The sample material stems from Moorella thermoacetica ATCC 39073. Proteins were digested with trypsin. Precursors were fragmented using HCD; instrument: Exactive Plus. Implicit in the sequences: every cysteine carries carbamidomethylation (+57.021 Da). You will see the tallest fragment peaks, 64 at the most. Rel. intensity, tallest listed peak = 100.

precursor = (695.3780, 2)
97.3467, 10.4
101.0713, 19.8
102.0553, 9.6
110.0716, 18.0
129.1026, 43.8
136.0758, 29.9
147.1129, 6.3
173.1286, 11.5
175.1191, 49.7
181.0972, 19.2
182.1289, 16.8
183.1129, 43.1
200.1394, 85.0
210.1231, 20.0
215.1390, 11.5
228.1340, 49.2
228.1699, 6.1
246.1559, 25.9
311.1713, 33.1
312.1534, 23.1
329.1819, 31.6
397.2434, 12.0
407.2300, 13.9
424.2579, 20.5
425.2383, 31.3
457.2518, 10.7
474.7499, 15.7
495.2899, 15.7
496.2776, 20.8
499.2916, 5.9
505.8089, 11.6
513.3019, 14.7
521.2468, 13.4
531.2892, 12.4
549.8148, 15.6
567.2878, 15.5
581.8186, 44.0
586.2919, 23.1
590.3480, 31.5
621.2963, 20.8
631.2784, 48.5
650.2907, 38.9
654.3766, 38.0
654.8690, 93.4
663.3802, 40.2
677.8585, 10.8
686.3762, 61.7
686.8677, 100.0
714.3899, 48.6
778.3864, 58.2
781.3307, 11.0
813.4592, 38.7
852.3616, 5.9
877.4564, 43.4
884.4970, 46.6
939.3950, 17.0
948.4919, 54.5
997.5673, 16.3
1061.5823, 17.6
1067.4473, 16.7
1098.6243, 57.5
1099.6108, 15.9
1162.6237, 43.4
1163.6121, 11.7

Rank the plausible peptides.
QVTLAVKEQM[Oxidation]AR
Certainty: confident

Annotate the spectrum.
101.0713,a1
102.0553,imm. E
175.1191,y1
200.1394,a2
210.1231,b2-H2O
215.1390,TL internal
228.1340,b2
228.1699,VK internal
246.1559,y2
311.1713,b3-H2O
312.1534,b3-NH3
329.1819,b3
424.2579,b4-H2O
425.2383,b4-NH3
457.2518,y4-CH4SO
474.7499,y8^2+
495.2899,b5-H2O
496.2776,b5-NH3
499.2916,b9^2+
513.3019,b5
521.2468,y4
531.2892,y9^2+
549.8148,y10-CH4SO^2+
581.8186,y10^2+
586.2919,y5-CH4SO
650.2907,y5
663.3802,precursor-CH4SO^2+
686.3762,precursor-H2O^2+
686.8677,precursor-NH3^2+
714.3899,y6-CH4SO
778.3864,y6
813.4592,y7-CH4SO
877.4564,y7
884.4970,y8-CH4SO
948.4919,y8
997.5673,b9
1061.5823,y9
1098.6243,y10-CH4SO
1162.6237,y10
Looks chimeric with: YCQSACPYDAR [z=2] - y5 621.2963, y6 781.3307, y7 852.3616, y8 939.3950